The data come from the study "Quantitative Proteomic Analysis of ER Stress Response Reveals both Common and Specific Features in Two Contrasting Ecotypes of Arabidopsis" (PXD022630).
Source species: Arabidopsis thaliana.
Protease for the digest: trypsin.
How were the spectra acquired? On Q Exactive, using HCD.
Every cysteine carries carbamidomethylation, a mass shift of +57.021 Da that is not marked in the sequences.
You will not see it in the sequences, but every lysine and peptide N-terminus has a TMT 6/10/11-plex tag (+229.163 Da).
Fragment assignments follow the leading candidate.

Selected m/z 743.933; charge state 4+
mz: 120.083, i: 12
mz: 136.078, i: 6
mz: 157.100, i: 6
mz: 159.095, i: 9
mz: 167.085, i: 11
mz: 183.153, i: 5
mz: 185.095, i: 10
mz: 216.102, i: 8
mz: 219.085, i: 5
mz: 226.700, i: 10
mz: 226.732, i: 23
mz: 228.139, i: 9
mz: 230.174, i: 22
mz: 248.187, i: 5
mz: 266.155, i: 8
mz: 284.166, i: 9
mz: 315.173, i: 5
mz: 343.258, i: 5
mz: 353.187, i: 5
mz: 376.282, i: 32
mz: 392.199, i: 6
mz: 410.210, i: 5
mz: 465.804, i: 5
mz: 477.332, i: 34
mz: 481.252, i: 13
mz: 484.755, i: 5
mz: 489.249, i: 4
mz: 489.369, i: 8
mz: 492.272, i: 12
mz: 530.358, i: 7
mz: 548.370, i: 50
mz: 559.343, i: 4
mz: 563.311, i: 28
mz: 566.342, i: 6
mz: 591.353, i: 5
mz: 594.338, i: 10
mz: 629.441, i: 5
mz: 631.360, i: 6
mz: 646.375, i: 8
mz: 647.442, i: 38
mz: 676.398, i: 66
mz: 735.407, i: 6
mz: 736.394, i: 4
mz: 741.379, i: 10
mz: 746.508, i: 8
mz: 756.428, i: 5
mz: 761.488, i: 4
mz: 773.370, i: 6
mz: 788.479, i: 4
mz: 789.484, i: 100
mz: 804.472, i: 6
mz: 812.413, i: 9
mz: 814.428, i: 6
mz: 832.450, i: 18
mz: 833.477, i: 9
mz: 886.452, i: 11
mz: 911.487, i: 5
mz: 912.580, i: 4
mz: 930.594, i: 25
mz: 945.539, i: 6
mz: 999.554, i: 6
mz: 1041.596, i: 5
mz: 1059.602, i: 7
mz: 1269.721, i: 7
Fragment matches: 789.484 = b5, 676.398 = b4, 548.370 = y3, 647.442 = y4, 477.332 = y2, 376.282 = y1, 563.311 = b3, 930.594 = y7, 230.174 = tag ion, 481.252 = int. PPGTGA, 120.083 = immonium F, 492.272 = b2, 167.085 = int. PS-H2O, 185.095 = int. PS, 228.139 = int. AVG, 284.166 = int. PSV, 266.155 = int. PSV-H2O, 746.508 = y5, 216.102 = int. SQ, 530.358 = y3-H2O, 1269.721 = b11, 157.100 = int. VG, 315.173 = int. VGAS, 410.210 = int. PPGTG, 465.804 = y7²⁺, 353.187 = int. PPGT, 219.085 = int. M[Oxidation]A, 761.488 = a5, 912.580 = y7-H2O
Proposed peptide: FDAILPPGTGAIM[Oxidation]AVGASQPSVVATK
Reliability: 90%
Other candidates: none
Cleavages seen: 11 of 25
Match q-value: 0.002
Measured neutral mass: 2971.703 Da
Order taken from the database: F1-D2, P6-A11, I12-Q19, P20-S21